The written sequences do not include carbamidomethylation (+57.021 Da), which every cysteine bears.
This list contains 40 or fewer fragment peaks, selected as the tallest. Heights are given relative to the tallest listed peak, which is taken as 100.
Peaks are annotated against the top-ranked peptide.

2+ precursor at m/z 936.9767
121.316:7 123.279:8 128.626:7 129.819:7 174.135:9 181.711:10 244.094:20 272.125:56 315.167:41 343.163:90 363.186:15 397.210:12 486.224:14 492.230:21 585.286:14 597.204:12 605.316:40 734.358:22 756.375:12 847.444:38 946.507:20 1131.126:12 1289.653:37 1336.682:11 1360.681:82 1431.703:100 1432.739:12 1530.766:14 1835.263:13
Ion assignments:
363.186 → y3 +TDK
492.230 → y4 +E
605.316 → y5 +I
734.358 → y6 +E
847.444 → y7 +L
946.507 → y8 +V
1289.653 → y11 +DEV
1360.681 → y12 +A
1431.703 → y13 +A
1530.766 → y14 +V
272.125 → b3 +VGD
343.163 → b4 +A
315.167 → a4
244.094 → int(GDA)
Best candidate: VGDAVAADEVVLEIETDK
Confidence: 0.99
Mods: none
Formula: C80H133N19O32
Precursor mass error: +1.3 ppm
Taxon: Trichoplusia ni
Residues the ladder does not order: V1-D3, D8-V10, T16-K18

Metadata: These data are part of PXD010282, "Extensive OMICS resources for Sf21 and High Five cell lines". Species listed for the study: Spodoptera frugiperda and Trichoplusia ni. Digest: trypsin. Fragments with a clear isotope pattern were recalculated as singly charged ions.